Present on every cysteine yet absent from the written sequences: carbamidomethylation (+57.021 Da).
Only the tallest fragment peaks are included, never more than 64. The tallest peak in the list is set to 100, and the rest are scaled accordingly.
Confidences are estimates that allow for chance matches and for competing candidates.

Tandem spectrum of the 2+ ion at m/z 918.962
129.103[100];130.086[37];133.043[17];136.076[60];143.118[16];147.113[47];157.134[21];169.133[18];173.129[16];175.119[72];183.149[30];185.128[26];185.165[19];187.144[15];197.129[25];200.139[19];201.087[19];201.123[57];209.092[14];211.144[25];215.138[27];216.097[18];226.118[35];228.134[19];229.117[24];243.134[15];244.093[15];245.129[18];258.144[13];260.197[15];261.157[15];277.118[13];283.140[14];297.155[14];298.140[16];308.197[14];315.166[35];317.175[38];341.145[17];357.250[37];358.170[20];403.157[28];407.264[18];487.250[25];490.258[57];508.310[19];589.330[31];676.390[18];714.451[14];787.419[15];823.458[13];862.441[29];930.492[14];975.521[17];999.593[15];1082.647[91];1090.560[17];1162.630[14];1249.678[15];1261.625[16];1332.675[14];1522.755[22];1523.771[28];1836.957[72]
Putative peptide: DKNFELDLSWVGANTK, 0.99
Modified residues: none
Molecular formula: C82H125N21O27
Monoisotopic mass: 1835.9054 Da
Share of listed intensity explained: 25%
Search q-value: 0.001
Source protein: Proteasome subunit alpha type-3 (G4VHX9)
Taxon: Schistosoma mansoni
Neutral mass: 1835.909 Da
Stretches of unproven order: D1-N3, E5-L6, S9-W10, G12-T15
Assigned peaks: 129.103 -> y1-H2O | 130.086 -> y1-NH3 | 147.113 -> y1 | 226.118 -> b2-H2O | 341.145 -> b3-NH3 | 358.170 -> b3 | 490.258 -> y5 | 589.330 -> y6 | 862.441 -> y8 | 975.521 -> y9 | 1090.560 -> y10 | 1332.675 -> y12

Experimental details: The analysed material came from Schistosoma mansoni. Experimental condition: material: male posterior third (back end); time: adult, 45 days after mouse infection; sex: male. The digest was prepared with trypsin.